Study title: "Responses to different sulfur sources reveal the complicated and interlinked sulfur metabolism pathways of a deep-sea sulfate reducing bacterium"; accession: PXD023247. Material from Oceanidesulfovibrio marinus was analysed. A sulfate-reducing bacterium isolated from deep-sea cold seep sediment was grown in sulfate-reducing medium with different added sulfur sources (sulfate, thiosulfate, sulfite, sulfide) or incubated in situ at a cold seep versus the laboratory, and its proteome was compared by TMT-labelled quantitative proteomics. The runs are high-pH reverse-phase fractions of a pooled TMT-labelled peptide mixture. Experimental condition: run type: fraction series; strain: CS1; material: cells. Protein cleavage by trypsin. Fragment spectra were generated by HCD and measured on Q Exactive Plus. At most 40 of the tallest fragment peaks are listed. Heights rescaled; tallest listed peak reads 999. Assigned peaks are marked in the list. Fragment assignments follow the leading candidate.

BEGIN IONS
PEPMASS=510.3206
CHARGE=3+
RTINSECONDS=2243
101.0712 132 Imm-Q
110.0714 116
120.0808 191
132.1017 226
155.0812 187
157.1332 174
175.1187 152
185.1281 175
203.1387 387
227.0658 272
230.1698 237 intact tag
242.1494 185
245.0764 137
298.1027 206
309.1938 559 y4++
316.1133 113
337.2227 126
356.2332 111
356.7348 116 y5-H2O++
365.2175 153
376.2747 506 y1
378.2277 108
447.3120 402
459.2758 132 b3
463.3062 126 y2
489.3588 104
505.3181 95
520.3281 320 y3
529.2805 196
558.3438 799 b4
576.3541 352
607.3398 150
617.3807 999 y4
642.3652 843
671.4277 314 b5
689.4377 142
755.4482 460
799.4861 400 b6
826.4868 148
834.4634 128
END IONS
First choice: [+229.1629]-TGAVIQLPGSK[+229.1629]
Est. probability: 0.99
Chemical formula: C63[13C]8H123N15[15N]2O19 | Precursor mass error: +0.6 ppm | Cleavages seen: 8 of 10 | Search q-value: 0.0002 | Source protein: tRNA(Ile)-lysidine synthase (tilS, A0ABX6NC56) | Taxon: Oceanidesulfovibrio marinus | Observed mass: 1527.940 Da | Order not shown by the fragments: T1-A3